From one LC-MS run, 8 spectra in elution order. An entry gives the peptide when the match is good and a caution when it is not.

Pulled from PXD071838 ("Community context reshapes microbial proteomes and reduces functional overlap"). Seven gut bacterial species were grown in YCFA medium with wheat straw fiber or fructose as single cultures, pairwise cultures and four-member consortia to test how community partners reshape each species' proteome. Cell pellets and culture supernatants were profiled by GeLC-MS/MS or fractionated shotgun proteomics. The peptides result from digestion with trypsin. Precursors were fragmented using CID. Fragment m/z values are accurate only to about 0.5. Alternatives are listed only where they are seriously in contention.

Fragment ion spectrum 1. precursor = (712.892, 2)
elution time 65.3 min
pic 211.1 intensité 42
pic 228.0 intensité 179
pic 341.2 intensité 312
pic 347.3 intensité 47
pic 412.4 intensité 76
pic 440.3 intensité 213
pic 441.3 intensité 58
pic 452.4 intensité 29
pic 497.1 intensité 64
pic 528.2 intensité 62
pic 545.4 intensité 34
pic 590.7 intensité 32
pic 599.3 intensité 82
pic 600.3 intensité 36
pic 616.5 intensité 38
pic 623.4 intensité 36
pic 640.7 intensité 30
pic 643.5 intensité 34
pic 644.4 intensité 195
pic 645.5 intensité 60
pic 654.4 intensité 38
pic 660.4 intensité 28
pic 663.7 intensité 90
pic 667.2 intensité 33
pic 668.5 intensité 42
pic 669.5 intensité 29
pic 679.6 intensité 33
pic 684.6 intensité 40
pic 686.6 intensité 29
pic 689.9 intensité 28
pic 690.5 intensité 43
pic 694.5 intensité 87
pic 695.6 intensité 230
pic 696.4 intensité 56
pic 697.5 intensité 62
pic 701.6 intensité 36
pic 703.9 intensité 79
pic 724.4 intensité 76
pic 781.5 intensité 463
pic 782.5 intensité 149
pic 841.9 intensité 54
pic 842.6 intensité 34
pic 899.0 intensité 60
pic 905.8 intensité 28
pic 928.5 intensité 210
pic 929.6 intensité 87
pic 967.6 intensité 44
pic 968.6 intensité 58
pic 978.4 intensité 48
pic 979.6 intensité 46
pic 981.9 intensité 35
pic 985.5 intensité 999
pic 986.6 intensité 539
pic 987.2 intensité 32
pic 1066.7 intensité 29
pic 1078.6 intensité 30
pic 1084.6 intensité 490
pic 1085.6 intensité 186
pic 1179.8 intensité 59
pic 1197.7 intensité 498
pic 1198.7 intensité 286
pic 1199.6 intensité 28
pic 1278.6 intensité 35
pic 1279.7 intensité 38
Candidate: VQLVGFGTFETVK (near certain, 99%)
Formula: C67H105N15O19; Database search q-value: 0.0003; Stretches of unproven order: F9-E10, T11-K13
Ions assigned:
- 211.1: b2-NH3
- 228.0: b2
- 341.2: b3
- 347.3: y3
- 412.4: a4
- 440.3: b4
- 441.3: b4 M+1
- 599.3: y11^2
- 616.5: a6
- 623.4: y5
- 644.4: b6
- 645.5: b6 M+1
- 663.7: y12^2
- 701.6: b7
- 703.9: precursor-H2O^2
- 724.4: y6
- 781.5: y7
- 782.5: y7 M+1
- 928.5: y8
- 929.6: y8 M+1
- 967.6: y9-H2O
- 985.5: y9
- 986.6: y9 M+1
- 1066.7: y10-H2O
- 1078.6: b10
- 1084.6: y10
- 1085.6: y10 M+1
- 1197.7: y11
- 1198.7: y11 M+1

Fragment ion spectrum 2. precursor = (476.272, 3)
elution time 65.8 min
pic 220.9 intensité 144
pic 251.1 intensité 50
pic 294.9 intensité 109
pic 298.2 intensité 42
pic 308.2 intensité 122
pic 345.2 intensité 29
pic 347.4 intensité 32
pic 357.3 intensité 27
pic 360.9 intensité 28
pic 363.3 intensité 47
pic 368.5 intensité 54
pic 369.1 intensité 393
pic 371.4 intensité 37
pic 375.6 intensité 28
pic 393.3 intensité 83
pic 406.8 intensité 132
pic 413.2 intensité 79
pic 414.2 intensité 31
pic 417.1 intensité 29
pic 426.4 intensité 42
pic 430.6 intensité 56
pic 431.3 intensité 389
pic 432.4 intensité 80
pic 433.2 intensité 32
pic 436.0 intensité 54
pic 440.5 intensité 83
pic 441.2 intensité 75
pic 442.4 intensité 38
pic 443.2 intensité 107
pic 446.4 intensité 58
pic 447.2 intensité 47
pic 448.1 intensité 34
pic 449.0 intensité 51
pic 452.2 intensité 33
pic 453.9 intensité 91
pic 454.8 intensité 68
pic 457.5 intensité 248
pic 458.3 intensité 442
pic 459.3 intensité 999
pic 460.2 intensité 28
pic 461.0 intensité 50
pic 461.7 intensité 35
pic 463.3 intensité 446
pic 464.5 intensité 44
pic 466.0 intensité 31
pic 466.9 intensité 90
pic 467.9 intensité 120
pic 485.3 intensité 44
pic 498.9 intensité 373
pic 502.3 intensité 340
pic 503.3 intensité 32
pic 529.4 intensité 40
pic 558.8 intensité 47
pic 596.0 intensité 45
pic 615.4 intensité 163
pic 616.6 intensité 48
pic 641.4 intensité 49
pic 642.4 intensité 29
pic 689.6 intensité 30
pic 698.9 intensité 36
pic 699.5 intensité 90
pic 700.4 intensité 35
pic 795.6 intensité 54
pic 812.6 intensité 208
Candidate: NSNNVLGIIAGNIK (near certain, 99%)
Formula: C61H107N19O20; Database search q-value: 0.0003; Stretches of unproven order: N1-V5, G7-I8, G11-K14
Ions assigned:
- 308.2: y6^2
- 357.3: y3-NH3
- 393.3: y8^2
- 406.8: b8^2
- 431.3: y4
- 432.4: y4 M+1
- 463.3: b9^2
- 485.3: y5-NH3
- 498.9: b10^2
- 502.3: y5
- 503.3: y5 M+1
- 529.4: b5
- 615.4: y6
- 812.6: b8

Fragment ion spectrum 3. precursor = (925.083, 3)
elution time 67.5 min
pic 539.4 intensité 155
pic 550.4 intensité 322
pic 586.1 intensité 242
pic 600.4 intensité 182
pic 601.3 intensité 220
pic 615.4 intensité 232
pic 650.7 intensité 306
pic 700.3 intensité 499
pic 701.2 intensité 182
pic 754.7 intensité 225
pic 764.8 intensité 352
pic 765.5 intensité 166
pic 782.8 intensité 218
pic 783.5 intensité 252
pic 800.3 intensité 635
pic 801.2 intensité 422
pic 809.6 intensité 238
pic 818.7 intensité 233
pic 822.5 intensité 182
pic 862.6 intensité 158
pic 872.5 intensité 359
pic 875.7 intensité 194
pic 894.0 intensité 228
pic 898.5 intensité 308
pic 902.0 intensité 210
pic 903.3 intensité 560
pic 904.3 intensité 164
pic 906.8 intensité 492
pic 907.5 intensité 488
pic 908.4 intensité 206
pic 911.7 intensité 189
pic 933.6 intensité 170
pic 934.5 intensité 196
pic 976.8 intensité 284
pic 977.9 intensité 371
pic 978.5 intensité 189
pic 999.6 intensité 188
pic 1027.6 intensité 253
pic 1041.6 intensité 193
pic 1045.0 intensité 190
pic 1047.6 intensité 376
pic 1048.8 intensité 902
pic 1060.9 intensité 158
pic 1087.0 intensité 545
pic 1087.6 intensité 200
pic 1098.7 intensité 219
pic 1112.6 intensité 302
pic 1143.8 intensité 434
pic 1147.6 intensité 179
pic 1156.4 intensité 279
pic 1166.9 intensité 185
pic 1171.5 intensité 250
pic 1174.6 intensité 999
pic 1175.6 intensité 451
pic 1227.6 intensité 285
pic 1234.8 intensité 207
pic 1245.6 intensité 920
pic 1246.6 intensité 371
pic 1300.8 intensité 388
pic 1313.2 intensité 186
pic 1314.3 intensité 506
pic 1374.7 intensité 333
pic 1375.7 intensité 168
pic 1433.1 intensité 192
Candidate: MADAVIEANQGAEVEAPVAEEVSEDAE (very likely, 90%)
Formula: C114H181N29O49S; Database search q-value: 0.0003; Stretches of unproven order: M1-I6, E7-A12, P17-V18, E20-V22, E24-E27
Ions assigned:
- 550.4: y5
- 601.3: b6
- 650.7: b13^2
- 700.3: b14^2
- 764.8: b15^2
- 783.5: b8-H2O
- 800.3: b16^2
- 898.5: b18^2
- 907.5: y8
- 908.4: y8 M+1
- 978.5: y9
- 1112.6: b22^2
- 1156.4: b23^2
- 1171.5: b12
- 1174.6: y11
- 1175.6: y11 M+1
- 1227.6: y12-H2O
- 1245.6: y12
- 1246.6: y12 M+1
- 1300.8: b13
- 1374.7: y13
- 1375.7: y13 M+1

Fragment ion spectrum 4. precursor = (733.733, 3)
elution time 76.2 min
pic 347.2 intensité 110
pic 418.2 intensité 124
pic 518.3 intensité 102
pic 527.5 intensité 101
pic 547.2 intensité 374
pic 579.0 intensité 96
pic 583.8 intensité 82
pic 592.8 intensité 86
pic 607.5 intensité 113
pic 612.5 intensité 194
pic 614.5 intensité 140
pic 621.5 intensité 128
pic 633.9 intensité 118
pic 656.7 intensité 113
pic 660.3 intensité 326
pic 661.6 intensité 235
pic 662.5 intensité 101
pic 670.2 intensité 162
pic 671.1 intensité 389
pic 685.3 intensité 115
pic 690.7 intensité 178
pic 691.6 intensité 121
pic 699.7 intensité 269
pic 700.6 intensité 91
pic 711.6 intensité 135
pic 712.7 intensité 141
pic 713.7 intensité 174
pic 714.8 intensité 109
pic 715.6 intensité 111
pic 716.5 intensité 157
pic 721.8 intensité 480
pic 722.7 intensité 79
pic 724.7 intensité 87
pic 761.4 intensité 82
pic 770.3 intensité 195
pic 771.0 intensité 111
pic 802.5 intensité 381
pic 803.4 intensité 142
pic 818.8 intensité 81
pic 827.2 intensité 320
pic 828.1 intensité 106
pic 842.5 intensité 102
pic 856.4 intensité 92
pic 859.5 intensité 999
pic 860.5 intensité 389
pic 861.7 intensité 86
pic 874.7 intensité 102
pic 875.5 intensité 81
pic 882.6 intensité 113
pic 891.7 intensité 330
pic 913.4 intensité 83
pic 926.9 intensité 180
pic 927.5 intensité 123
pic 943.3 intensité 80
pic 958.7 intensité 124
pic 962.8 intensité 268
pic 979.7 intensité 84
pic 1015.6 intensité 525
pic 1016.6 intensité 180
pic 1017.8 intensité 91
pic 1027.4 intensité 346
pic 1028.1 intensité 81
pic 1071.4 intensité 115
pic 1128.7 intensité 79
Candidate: EGKDVSIIATGIGVGAALEAAEK (near certain, 99%)
Formula: C95H163N25O34; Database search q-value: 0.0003; Stretches of unproven order: E1-K3, D4-I8, T10-G11
Ions assigned:
- 347.2: y3
- 418.2: y4
- 547.2: y5
- 592.8: b12^2
- 612.5: b13-H2O^2
- 621.5: b13^2
- 660.3: y6
- 671.1: b14^2
- 802.5: y8
- 803.4: y8 M+1
- 827.2: b18^2
- 842.5: b8
- 859.5: y9
- 860.5: y9 M+1
- 882.6: b19-H2O^2
- 891.7: b19^2
- 913.4: b9
- 943.3: y20^2
- 958.7: y10
- 962.8: b21^2
- 1015.6: y11
- 1016.6: y11 M+1
- 1027.4: b22^2
- 1128.7: y12

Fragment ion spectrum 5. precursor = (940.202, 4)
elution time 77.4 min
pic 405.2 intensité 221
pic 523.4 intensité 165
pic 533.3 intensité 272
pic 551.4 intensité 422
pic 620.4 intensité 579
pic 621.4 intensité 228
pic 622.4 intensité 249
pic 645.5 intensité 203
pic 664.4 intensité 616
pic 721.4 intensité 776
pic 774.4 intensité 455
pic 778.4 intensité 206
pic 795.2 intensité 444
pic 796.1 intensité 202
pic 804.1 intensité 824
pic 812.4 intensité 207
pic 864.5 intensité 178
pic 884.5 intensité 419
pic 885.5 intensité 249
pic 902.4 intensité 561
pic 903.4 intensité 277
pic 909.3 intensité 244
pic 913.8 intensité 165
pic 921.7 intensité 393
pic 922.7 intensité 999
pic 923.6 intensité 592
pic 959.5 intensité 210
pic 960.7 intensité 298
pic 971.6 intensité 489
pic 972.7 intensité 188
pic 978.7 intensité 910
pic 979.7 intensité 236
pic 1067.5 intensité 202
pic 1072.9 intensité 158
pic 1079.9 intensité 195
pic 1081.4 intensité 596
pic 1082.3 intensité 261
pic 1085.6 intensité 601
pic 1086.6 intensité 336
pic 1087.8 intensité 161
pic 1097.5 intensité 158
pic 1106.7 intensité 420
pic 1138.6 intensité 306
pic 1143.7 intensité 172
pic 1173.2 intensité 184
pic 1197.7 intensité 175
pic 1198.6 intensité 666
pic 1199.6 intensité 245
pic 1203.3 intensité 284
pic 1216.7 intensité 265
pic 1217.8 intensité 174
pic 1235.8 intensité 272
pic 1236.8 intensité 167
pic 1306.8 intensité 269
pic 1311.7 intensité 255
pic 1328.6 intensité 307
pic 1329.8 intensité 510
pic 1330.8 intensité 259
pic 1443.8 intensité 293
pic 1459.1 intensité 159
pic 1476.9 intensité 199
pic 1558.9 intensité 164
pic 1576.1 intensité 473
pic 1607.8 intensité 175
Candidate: AVEELAAQGVEVSAENPIQVDYPYFEASEVYANR (toss-up, 60%)
Ions assigned:
- 523.4: y4
- 622.4: y5
- 812.4: b8
- 909.3: y8
- 959.5: b19-H2O^2
- 1081.4: y18^2
- 1097.5: b11

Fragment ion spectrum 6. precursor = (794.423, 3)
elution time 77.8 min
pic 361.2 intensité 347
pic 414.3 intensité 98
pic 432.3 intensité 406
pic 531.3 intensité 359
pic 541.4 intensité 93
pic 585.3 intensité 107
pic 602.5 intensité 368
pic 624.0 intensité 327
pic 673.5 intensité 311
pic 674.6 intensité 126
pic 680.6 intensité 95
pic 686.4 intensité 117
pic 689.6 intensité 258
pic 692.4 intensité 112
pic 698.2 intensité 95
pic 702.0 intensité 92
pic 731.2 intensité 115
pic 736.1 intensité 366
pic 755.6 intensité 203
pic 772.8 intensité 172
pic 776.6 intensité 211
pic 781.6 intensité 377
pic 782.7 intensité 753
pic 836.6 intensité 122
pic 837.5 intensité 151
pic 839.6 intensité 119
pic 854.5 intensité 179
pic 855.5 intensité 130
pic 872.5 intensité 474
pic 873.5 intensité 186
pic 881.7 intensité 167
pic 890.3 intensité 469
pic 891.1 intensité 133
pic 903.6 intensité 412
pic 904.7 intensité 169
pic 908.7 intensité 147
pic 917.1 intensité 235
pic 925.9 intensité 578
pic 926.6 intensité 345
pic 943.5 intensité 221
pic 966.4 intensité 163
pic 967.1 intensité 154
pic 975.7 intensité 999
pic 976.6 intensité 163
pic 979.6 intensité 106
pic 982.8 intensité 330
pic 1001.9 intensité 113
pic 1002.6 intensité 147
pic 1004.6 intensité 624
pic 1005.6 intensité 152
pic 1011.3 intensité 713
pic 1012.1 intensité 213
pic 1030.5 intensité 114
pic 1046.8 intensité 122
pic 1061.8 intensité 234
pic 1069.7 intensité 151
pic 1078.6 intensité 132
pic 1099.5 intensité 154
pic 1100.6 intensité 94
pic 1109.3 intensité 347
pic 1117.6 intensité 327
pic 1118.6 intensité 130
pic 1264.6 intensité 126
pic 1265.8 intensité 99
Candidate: SALQNATSVASSFLTTEAAVATIK (near certain, 99%)
Formula: C103H173N27O37; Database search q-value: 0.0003; Stretches of unproven order: S1-A6, S8-V9, S12-F13, T16-E17, I23-K24
Ions assigned:
- 361.2: y3
- 414.3: y4-H2O
- 432.3: y4
- 531.3: y5
- 585.3: b6
- 602.5: y6
- 624.0: b13-H2O^2 or y12-H2O^2
- 673.5: y7
- 674.6: y7 M+1
- 680.6: b14-H2O^2
- 686.4: b7
- 689.6: b14^2
- 755.6: y15^2
- 781.6: b16-H2O^2
- 854.5: b9-H2O
- 872.5: b9
- 873.5: b9 M+1
- 903.6: y9
- 904.7: y9 M+1
- 917.1: b19-H2O^2
- 925.9: b19^2
- 943.5: b10
- 975.7: b20^2
- 1004.6: y10
- 1005.6: y10 M+1
- 1011.3: b21^2
- 1030.5: b11
- 1046.8: y21-H2O^2
- 1061.8: b22^2
- 1109.3: b23-H2O^2
- 1117.6: y11
- 1118.6: y11 M+1
- 1264.6: b13 or y12

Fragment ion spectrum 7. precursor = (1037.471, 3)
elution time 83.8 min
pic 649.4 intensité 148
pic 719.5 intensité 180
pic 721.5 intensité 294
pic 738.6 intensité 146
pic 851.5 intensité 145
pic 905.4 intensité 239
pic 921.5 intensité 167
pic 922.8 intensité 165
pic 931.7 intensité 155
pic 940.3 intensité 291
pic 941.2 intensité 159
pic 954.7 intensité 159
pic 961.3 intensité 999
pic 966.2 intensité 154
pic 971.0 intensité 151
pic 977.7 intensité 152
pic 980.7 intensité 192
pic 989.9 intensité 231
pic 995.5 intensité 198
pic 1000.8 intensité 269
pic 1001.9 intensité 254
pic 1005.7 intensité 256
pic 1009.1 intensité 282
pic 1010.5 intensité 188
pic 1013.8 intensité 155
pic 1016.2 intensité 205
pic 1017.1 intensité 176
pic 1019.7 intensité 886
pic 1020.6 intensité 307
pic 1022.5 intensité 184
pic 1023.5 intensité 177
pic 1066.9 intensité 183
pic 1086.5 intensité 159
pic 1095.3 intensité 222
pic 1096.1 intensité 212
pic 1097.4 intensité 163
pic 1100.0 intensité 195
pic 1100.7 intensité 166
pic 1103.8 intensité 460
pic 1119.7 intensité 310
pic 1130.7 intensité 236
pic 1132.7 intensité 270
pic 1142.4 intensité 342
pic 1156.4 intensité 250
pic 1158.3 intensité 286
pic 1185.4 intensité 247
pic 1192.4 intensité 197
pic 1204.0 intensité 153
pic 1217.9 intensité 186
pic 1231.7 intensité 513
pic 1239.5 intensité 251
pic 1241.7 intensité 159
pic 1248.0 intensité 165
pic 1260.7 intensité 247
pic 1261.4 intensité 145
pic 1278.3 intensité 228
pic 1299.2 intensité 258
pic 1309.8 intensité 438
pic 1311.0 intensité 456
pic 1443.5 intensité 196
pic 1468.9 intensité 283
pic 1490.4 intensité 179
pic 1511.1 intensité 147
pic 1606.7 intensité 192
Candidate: VADDLYEVQVVSWYDNENSYTSQMVR (very likely, 90%)
Formula: C136H200N34O48S; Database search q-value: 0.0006; Stretches of unproven order: V1-L5, E7-V8, Q9-V10, S12-W13, D15-E17, N18-Y20, T21-V25
Ions assigned:
- 721.5: y6
- 905.4: b8
- 940.3: y15^2 or b16-H2O^2
- 989.9: y16^2
- 1013.8: b17^2
- 1103.8: y18^2
- 1132.7: b10
- 1217.9: y20^2
- 1231.7: b11
- 1299.2: y21^2
- 1443.5: y12
- 1468.9: b25^2
- 1606.7: y13

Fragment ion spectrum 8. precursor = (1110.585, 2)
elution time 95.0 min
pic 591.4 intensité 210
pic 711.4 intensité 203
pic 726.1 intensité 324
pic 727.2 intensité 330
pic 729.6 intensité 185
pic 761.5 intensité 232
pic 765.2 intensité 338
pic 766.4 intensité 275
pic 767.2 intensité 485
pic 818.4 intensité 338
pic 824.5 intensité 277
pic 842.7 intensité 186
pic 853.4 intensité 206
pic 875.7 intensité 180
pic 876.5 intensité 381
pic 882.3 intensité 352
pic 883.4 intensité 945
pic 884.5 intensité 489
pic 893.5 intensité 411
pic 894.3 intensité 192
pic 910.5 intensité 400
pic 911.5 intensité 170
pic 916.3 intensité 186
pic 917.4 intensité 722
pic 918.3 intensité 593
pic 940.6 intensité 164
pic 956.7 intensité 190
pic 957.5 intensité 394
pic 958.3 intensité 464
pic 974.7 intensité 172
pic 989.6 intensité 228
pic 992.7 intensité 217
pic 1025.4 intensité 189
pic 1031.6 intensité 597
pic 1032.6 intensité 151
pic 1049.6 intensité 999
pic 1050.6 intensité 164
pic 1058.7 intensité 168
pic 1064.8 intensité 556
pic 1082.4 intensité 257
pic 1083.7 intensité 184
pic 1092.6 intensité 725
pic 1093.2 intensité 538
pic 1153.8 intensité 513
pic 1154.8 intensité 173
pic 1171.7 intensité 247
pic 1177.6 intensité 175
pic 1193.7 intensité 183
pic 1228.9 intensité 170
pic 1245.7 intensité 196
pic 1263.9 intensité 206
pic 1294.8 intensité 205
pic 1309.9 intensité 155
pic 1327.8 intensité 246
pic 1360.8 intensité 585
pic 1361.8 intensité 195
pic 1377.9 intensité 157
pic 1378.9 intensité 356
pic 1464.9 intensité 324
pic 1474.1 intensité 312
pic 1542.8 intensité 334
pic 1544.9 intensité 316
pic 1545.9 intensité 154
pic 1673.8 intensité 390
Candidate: ALTTSAIAIDTIGVDETATATGK (very likely, 90%)
Formula: C94H162N24O37; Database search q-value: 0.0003; Stretches of unproven order: A1-A8, D15-K23
Ions assigned:
- 711.4: b8-H2O
- 729.6: b8
- 761.5: y8-NH3
- 824.5: b9-H2O
- 842.7: b9
- 893.5: y9
- 957.5: b10
- 992.7: y10
- 1049.6: y11
- 1050.6: y11 M+1
- 1058.7: b11
- 1171.7: b12
- 1228.9: b13
- 1245.7: y13-H2O
- 1263.9: y13
- 1309.9: b14-H2O
- 1327.8: b14
- 1378.9: y14